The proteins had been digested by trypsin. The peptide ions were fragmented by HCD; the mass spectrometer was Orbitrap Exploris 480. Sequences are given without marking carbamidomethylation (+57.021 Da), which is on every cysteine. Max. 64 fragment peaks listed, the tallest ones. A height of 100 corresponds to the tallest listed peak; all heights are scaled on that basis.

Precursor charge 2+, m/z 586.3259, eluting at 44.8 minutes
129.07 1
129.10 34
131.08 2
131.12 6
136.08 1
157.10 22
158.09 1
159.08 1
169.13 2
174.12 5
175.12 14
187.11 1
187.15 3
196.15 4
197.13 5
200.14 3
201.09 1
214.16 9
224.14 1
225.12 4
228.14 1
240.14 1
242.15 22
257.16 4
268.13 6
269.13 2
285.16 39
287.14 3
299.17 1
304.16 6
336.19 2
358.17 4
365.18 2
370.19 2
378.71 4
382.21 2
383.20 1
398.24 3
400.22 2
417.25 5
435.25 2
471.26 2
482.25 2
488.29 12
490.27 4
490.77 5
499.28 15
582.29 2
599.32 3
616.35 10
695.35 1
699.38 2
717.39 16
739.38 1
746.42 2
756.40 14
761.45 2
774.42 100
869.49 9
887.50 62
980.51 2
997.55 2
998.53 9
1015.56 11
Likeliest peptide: (+43.01)-IQIGTQAIER
Confidence: 85%
Alternatives: other - 15%
Chemical formula: C49H86N16O17 | Precursor error: +1.3 ppm | Intensity explained: 86% | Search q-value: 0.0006
Peaks accounted for:
mz,ion
175.12,y(1)
304.16,y(2)
417.25,y(3)
488.29,y(4)
616.35,y(5)
717.39,y(6)
774.42,y(7)
887.50,y(8)
1015.56,y(9)
157.10,b(1)
285.16,b(2)
398.24,b(3)
997.55,b(9)
158.09,y(1)-17
287.14,y(2)-17
400.22,y(3)-17
471.26,y(4)-17
599.32,y(5)-17
699.38,y(6)-18
756.40,y(7)-18
378.71,y(7)-18(2+)
869.49,y(8)-18
435.25,y(8)-18(2+)
998.53,y(9)-17
499.28,y(9)-18(2+)
268.13,b(2)-17
980.51,b(9)-17
129.10,a(1)
257.16,a(2)
131.08,GT-28 internal
159.08,GT internal
214.16,QI-28 internal
242.15,QI internal
299.17,QIG internal
358.17,GTQA internal